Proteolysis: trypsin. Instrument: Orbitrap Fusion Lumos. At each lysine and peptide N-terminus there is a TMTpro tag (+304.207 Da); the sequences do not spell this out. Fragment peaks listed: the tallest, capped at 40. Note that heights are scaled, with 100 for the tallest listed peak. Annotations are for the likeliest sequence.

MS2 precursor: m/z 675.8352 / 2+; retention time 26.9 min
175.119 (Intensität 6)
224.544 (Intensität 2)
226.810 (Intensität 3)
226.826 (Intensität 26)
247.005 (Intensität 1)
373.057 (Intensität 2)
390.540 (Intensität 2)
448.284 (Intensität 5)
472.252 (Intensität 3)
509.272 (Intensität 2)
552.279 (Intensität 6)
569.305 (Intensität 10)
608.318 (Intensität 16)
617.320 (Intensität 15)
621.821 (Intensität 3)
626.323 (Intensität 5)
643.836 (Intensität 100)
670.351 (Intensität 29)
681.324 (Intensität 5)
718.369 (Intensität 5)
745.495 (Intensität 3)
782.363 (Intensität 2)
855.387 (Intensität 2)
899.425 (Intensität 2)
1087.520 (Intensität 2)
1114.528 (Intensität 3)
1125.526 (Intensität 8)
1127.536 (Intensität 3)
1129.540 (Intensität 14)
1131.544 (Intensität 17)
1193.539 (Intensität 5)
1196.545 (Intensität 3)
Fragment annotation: y1 (175.119); y4 (472.252); y5-NH3 (552.279); y5 (569.305); b3-CH4SO (617.320); p-CH4SO++ (643.836); y6 (670.351); b3 (681.324); b4-CH4SO (718.369); b4 (782.363); y8 (899.425)
Peptide matches:
  M(+15.99)NDTPPAER, 99%
Mods: oxidation on M1; Mass error: -0.9 ppm; Share of listed intensity explained: 59%; Residues whose order the peaks leave open: N2-D3, P6-E8